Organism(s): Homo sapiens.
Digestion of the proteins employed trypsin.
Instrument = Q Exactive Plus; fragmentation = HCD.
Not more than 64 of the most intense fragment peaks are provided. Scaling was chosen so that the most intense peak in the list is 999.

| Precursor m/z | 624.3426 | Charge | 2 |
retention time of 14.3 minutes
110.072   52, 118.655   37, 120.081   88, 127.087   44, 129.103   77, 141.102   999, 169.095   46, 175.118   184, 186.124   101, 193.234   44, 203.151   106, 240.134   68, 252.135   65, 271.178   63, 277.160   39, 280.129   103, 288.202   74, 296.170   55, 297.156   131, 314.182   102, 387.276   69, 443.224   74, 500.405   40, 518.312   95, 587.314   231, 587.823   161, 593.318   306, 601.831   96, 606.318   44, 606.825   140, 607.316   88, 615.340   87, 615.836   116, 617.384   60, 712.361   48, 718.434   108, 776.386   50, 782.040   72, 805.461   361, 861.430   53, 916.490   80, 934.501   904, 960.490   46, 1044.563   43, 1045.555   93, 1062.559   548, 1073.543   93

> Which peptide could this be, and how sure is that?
{"(+57.02)-KQESTVMVLR": 0.85}

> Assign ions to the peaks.
934.501,y8
1062.559,y9
805.461,y7
175.118,y1
297.156,b2-17
615.836,precursor-17(2+)
718.434,y6
314.182,b2
186.124,b1
518.312,y4
1045.555,y9-17
615.340,precursor-18(2+)
916.490,y8-18
288.202,y2
443.224,b3
387.276,y3
271.178,y2-17
617.384,y5
296.170,b2-18
861.430,b7
712.361,b6-18
960.490,b8
1044.563,y9-18